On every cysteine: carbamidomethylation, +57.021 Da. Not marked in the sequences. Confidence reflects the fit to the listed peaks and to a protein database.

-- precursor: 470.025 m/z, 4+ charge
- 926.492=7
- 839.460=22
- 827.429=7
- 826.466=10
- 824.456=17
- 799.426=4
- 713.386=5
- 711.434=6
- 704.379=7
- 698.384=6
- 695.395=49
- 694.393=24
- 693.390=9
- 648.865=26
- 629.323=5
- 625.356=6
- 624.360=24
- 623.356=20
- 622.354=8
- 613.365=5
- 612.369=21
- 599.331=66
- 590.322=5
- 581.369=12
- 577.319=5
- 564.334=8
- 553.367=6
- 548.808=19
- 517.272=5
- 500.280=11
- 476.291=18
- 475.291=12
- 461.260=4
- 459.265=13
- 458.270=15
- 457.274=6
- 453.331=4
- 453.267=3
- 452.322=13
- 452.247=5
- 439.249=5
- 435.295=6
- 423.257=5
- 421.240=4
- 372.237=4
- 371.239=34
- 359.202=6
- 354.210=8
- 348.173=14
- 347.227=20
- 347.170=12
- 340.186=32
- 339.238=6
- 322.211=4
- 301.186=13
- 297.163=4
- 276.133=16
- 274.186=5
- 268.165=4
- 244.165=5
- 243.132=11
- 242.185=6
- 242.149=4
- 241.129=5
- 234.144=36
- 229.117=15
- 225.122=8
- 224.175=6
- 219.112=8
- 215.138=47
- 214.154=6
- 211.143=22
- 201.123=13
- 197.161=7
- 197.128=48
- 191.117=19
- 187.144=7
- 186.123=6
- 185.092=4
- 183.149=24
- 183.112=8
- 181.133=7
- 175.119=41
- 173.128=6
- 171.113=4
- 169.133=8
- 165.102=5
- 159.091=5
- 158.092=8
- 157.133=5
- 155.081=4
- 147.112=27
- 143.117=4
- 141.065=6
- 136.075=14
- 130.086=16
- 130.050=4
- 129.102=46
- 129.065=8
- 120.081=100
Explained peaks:
y(1) +R	175.119
y(2) +V	274.186
y(3) +P	371.239
y(3)²⁺	186.123
y(4) +E	500.280
y(5) +E	629.323
y(7) +PI	839.460
y(9)²⁺ +TR	548.808
y(10)²⁺ +T	599.331
y(11)²⁺ +V	648.865
y(12)²⁺ +E	713.386
b(2) +KL	242.185
b(3) +P	339.238
b(4) +L	452.322
b(5) +E	581.369
y(1)-NH3	158.092
y(3)-NH3	354.210
y(10)-H2O²⁺	590.322
y(12)-H2O²⁺	704.379
b(2)-H2O	224.175
b(3)-NH3	322.211
b(4)-NH3	435.295
b(5)-NH3	564.334
a(5)	553.367
internal PLE	340.186
internal TTR	359.202
internal LPLE	453.267
internal VTTR	458.270
Assignment: KLPLEVTTRPIEEPVR - high, 99%
PTMs: none
Elemental formula: C84H145N23O25
Bonds covered: 12 of 15
From protein: ATPase MORC2A (Morc2a, Q69ZX6)
Observed mass: 1876.071 Da
Order taken from the database: K1-L2, T8-R9, P10-I11

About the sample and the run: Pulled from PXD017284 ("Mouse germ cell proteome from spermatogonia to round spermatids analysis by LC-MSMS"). Sample organism: Mus musculus. Sample details: material: male germ cells; fraction: fraction 3. Peptides were generated by digestion with trypsin. Recorded with HCD fragmentation (instrument: Q Exactive HF).